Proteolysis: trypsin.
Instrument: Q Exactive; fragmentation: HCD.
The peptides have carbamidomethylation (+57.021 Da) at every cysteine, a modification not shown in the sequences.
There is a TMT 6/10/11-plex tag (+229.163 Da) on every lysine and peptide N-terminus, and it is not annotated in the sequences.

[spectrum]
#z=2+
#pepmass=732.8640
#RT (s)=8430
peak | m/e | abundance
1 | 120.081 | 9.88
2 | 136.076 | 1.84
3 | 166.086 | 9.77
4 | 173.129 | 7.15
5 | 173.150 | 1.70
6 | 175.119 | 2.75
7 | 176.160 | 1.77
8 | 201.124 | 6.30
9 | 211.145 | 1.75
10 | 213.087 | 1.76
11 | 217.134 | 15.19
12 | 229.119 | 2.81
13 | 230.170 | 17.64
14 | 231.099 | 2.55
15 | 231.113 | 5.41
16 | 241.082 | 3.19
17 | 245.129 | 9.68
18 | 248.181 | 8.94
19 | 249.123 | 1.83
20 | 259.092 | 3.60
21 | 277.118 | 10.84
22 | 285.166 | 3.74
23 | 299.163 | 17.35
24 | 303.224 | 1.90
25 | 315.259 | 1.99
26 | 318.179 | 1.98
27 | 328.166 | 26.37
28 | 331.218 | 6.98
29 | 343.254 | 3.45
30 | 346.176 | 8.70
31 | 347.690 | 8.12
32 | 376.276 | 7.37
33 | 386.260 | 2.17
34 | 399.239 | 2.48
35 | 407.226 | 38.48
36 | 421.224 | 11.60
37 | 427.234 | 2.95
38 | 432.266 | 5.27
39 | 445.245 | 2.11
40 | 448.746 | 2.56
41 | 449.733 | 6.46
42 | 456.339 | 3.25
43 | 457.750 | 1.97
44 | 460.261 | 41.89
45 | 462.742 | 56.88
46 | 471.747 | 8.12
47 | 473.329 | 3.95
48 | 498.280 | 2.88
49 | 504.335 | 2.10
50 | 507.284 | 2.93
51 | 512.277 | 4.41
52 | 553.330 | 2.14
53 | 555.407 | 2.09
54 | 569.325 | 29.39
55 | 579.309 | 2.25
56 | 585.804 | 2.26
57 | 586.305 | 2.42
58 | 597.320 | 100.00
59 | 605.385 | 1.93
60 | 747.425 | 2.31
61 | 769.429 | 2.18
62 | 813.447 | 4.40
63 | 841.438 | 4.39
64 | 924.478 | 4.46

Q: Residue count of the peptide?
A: Its length is 10 residues.

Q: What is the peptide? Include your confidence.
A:
1. TEHPFTVEEF (99%)

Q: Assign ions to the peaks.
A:
mz,ion
597.320,b3
462.742,b6-H2O++
460.261,b2
569.325,a3
328.166,internal PFT-H2O
230.170,intact tag
217.134,internal PF-CO
421.224,b5++
277.118,y2-H2O
120.081,immonium F
166.086,y1
245.129,internal PF
346.176,internal PFT
471.747,b6++
173.129,internal TV-CO
331.218,b1
201.124,internal TV
231.113,internal FT-H2O
432.266,a2
924.478,b6-H2O
512.277,b7-H2O++
813.447,a5
841.438,b5
259.092,internal EE
241.082,internal EE-H2O
229.119,internal VE
231.099,internal EE-CO
586.305,b8++ 13C
585.804,b8++
579.309,b3-H2O
445.245,internal PFTV
303.224,a1
249.123,internal FT

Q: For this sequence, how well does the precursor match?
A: Error in ppm: -0.1 (calculated m/z 732.8641).

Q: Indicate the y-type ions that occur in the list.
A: y1.

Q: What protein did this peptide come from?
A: Alpha-2-macroglobulin (A2M, P01023), residues 215 to 224.